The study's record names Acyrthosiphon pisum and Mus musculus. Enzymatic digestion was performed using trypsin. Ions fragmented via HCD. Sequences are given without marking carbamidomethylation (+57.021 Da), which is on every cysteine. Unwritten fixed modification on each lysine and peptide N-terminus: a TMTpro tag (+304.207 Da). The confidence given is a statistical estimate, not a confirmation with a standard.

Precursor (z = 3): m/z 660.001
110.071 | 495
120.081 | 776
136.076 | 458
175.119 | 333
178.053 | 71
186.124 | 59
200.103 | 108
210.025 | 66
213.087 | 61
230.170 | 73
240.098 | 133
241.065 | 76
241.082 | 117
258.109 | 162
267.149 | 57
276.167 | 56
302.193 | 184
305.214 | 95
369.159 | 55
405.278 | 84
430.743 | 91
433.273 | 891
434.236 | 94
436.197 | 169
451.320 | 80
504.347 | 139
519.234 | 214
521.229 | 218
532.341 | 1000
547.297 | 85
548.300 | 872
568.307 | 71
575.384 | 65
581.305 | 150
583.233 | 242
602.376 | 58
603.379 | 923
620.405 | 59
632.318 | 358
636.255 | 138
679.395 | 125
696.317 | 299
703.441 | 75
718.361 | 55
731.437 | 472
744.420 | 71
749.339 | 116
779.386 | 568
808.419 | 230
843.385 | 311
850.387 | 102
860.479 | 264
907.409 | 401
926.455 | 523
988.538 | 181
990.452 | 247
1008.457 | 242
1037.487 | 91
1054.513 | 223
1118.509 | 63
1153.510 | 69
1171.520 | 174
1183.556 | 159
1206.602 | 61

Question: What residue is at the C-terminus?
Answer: Residue: arginine (R).

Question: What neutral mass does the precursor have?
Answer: Using (m/z − 1.00728) × 3, the mass is 1976.981 Da.

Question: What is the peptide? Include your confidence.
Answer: {"QVAQEQFFLM[Oxidation]CTR": "confident, 99%"}

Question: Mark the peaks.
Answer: y1+ at 175.119 | y2+ at 276.167 | y3+ at 436.197 | y4+ at 583.233 | y5+ at 696.317 | y6+ at 843.385 | y7+ at 990.452 | y8+ at 1118.509 | b1+ at 433.273 | b2+ at 532.341 | b3+ at 603.379 | b4+ at 731.437 | b5+ at 860.479 | b6+ at 988.538 | y4-CH4SO+ at 519.234 | y5-CH4SO+ at 632.318 | y6-CH4SO+ at 779.386 | y7-CH4SO+ at 926.455 | y8-CH4SO+ at 1054.513 | y9-CH4SO+ at 1183.556 | a1+ at 405.278 | a2+ at 504.347 | a3+ at 575.384 | a4+ at 703.441 | internal AQ at 200.103 | internal QE-H2O at 240.098 | internal QE at 258.109 | imm F at 120.081 | cleaved tag at 305.214